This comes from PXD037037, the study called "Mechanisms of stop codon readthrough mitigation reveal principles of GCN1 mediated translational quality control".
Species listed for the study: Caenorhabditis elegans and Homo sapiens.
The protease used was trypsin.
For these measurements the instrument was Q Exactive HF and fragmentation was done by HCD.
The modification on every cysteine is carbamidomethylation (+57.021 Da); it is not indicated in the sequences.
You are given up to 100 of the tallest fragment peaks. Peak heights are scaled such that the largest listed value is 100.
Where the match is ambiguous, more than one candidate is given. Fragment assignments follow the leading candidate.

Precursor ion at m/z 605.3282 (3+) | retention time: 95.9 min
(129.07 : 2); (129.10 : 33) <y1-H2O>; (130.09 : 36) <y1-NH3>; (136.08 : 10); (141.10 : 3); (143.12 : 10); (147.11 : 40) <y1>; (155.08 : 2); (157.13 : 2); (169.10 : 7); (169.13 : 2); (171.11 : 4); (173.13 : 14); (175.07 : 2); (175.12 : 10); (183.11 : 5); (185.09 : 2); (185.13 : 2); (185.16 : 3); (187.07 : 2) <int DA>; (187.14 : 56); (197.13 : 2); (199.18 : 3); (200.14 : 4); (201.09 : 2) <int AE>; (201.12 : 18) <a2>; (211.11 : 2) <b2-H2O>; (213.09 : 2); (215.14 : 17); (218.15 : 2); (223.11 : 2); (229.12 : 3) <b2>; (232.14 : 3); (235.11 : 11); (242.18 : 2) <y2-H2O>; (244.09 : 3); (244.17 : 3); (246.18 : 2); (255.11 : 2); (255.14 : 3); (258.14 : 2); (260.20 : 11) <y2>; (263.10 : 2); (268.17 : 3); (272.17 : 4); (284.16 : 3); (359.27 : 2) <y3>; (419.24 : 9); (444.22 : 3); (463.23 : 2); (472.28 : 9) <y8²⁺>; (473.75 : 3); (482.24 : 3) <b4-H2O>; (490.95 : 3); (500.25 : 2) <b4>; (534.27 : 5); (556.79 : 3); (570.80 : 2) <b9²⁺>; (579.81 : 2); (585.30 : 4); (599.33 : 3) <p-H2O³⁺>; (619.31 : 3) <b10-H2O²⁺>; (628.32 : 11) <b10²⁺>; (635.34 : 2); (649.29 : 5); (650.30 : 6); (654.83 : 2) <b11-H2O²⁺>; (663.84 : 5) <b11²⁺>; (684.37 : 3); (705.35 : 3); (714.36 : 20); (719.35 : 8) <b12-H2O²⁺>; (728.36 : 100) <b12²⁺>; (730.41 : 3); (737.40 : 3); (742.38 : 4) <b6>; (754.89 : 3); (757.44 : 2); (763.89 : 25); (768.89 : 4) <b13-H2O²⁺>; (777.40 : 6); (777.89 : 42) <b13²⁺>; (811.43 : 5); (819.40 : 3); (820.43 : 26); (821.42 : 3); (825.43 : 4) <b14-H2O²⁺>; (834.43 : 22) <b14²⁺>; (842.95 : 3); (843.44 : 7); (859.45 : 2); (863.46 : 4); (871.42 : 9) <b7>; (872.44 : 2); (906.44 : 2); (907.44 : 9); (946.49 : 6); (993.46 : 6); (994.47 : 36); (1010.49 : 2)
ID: EVDRLEELRDAEVLK, 0.99
Calculated mass: 1812.9581 Da; Precursor mass error: +2.5 ppm; Bonds covered: 10 of 14; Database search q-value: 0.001; Precursor neutral mass: 1812.963 Da; Residues whose order the peaks leave open: E1-V2, D3-R4, L5-E6, L8-R9